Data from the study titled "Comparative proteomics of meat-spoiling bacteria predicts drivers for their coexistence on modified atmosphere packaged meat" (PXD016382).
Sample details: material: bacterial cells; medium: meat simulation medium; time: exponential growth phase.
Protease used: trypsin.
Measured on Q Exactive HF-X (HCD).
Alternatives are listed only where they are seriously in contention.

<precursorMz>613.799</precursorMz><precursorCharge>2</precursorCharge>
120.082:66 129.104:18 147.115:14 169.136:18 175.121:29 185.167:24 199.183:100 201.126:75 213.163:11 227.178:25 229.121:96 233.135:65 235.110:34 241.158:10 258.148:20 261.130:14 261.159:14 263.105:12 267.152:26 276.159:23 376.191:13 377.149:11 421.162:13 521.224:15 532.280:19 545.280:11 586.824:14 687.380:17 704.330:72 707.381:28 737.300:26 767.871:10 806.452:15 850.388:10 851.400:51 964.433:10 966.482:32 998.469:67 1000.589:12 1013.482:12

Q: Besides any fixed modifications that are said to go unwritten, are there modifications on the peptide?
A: No.

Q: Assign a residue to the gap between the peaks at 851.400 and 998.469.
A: The interval measures 147.069 and matches phenylalanine (F), residue mass 147.068.

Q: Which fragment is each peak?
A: [(120.082, "F immonium"), (175.121, "y1"), (201.126, "a2"), (229.121, "b2"), (376.191, "b3"), (532.280, "y4"), (704.330, "y6"), (851.400, "y7"), (998.469, "y8")]

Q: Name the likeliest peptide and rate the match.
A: VEFFGDEIDR
Match confidence: good, 90%

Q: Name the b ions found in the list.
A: b2 and b3.

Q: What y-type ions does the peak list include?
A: y1, y4, y6, y7 and y8.